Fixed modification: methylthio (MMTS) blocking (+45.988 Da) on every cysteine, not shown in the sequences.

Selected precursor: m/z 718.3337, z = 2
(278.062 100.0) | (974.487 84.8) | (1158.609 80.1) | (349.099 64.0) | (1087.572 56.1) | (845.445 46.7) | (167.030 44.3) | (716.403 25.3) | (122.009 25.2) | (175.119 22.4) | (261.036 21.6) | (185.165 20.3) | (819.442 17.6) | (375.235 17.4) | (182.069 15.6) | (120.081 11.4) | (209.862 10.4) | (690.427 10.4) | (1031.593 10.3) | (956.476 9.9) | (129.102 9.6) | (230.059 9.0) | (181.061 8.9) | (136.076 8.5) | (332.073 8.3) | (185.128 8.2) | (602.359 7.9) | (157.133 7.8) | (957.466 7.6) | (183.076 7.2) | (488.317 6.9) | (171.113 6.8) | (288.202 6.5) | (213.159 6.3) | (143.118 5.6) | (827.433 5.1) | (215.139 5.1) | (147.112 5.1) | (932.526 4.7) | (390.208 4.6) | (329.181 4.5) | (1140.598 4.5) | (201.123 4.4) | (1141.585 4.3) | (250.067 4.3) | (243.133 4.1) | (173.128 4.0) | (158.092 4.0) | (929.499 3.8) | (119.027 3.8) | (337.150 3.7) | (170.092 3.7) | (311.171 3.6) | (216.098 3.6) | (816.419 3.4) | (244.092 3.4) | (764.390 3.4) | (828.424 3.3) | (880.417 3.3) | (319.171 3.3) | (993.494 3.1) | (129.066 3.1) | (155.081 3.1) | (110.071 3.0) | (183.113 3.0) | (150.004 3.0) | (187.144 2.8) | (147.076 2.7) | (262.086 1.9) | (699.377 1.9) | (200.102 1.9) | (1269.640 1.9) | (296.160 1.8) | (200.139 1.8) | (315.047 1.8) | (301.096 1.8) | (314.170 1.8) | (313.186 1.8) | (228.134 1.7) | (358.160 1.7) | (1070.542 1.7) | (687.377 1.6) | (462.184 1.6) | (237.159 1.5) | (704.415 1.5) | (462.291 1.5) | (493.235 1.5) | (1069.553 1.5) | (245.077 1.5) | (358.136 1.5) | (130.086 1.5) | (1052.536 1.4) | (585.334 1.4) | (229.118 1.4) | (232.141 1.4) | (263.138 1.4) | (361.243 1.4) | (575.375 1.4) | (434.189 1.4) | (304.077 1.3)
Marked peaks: 175.119 is y1 +R | 288.202 is y2 +L | 375.235 is y3 +S | 488.317 is y4 +L | 602.359 is y5 +N | 716.403 is y6 +N | 845.445 is y7 +E | 974.487 is y8 +E | 1087.572 is y9 +L | 1158.609 is y10 +A | 278.062 is b2 +CQ | 349.099 is b3 +A | 462.184 is b4 +L | 158.092 is y1-NH3 | 585.334 is y5-NH3 | 699.377 is y6-NH3 | 827.433 is y7-H2O | 828.424 is y7-NH3 | 956.476 is y8-H2O | 957.466 is y8-NH3 | 1069.553 is y9-H2O | 1070.542 is y9-NH3 | 1140.598 is y10-H2O | 1141.585 is y10-NH3 | 1269.640 is y11-NH3 | 261.036 is b2-NH3 | 332.073 is b3-NH3 | 122.009 is a1 | 250.067 is a2 | 434.189 is a4 | 157.133 is int(AL-CO) | 173.128 is int(LS-CO) | 183.113 is int(LS-H2O) | 185.128 is int(AL) | 200.102 is int(QA) | 200.139 is int(NL-CO) | 201.123 is int(LS) | 215.139 is int(LE-CO) | 216.098 is int(EN-CO) | 228.134 is int(NL) | 243.133 is int(LE) | 244.092 is int(EN) | 296.160 is int(ALE-H2O) | 313.186 is int(QAL) | 314.170 is int(ALE) | 358.136 is int(ENN)
Candidate: CQALEENNLSLR
P(correct): 99%
Molecular formula: C57H98N18O21S2 | Share of listed intensity explained: 69% | Bonds covered: 10 of 11 | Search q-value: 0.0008 | Taxon: Homo sapiens | Neutral mass: 1434.653 Da

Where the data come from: The study's record names Caenorhabditis elegans and Homo sapiens. The sample: strain: HEK293; material: cells; extract: anti-HA immunoprecipitate; method: Q Exactive HF, HCD. Cleaved with trypsin. Fragmented using HCD.